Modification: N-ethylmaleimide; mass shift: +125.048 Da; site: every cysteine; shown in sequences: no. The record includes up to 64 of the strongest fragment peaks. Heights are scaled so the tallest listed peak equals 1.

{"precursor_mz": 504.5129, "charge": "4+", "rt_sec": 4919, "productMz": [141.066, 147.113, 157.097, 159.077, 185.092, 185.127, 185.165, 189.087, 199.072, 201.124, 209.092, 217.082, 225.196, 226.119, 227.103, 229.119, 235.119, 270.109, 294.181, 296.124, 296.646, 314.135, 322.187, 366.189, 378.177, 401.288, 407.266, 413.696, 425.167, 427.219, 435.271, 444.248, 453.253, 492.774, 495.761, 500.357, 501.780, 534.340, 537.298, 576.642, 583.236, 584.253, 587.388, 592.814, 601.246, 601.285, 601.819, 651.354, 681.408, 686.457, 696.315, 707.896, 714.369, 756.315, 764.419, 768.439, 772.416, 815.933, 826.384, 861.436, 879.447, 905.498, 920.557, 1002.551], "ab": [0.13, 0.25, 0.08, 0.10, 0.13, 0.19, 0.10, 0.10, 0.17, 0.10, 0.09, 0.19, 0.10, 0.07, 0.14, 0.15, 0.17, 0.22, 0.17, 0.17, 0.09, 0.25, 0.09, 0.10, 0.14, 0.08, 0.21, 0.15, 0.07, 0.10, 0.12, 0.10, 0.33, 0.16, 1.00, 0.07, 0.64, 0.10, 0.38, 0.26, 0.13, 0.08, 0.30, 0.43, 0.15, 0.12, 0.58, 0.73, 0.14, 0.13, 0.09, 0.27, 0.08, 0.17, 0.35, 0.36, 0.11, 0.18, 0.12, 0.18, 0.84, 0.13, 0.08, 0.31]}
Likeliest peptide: ASEPSEIVEAPHSFVIHR(+10.01)
Conf.: 99%
Alternative assignments: none
Modifications: a heavy SILAC label on R18 | Elemental formula: C83[13C]6H137N21[15N]4O28 | Error: +3.8 ppm | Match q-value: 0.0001 | Protein match: Protein Peter pan (ppan, Q9VDE5) | Organism: Drosophila melanogaster | Neutral mass: 2014.022 Da
Ion assignments: 141.07 b2-H2O, 157.10 int. PS-CO, 159.08 b2, 185.09 int. PS, 185.13 y1, 189.09 int. SE-CO, 199.07 int. SE-H2O, 201.12 int. VE-CO, 209.09 int. EP-H2O, 217.08 int. SE, 227.10 int. EP, 229.12 int. VE, 235.12 int. PH, 270.11 b3-H2O, 296.12 int. SEP-H2O, 314.14 int. SEP, 322.19 y2, 427.22 int. PSEI, 435.27 y3, 444.25 y7-H2O 2+, 453.25 y7 2+, 492.77 y8-H2O 2+, 501.78 y8 2+, 534.34 y4, 537.30 y9 2+, 576.64 y15 3+, 583.24 b6-H2O, 592.81 y10-H2O 2+, 601.25 b6, 601.82 y10 2+, 651.35 y11 2+, 681.41 y5, 696.32 b7-H2O, 707.90 y12 2+, 768.44 y6, 772.42 y13 2+, 815.93 y14 2+, 905.50 y7, 1002.55 y8

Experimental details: The analysed material came from Drosophila melanogaster. Sample details: strain: S2R+; material: cells; silac mix: Hakai knockdown (heavy) vs lacZ control knockdown (light), forward. Protein cleavage by trypsin. MS instrument: Q Exactive Plus | fragmentation: HCD.